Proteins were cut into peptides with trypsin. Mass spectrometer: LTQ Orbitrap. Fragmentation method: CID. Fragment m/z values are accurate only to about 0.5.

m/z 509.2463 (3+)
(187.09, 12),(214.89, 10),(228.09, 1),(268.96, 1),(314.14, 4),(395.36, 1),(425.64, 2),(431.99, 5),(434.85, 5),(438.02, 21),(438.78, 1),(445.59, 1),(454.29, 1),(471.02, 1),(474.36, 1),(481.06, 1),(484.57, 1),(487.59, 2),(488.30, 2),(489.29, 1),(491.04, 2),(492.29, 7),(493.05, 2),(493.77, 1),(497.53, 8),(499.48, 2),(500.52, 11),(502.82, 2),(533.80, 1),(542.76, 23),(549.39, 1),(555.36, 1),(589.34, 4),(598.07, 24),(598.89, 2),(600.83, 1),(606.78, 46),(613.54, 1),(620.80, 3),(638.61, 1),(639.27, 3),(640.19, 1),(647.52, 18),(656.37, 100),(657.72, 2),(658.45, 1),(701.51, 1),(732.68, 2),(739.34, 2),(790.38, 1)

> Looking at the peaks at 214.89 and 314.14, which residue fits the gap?
The interval measures 99.25 and matches valine (V), residue mass 99.07.

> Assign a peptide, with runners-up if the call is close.
DVVQTDEHEQGLR
Chance of being right: 99%
Alternative assignments: n/a

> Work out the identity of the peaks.
* 187.09 = a2
* 214.89 = b2
* 314.14 = b3
* 434.85 = y7(2+)
* 438.02 = y11(3+)
* 492.29 = y8(2+)
* 542.76 = y9(2+)
* 598.07 = y10-H2O(2+) or y10-NH3(2+)
* 606.78 = y10(2+)
* 647.52 = y11-H2O(2+)
* 656.37 = y11(2+)
* 739.34 = y6

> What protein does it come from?
3-dehydroquinate synthase (aroB, A0A5D0WNC4, Acetobacterium wieringae), residues 228 to 240.

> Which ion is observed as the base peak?
Peak at m/z 656.37, assigned y11(2+): the last 11 residues (VQTDEHEQGLR), charge 2+.

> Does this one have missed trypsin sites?
Missed cleavages: none.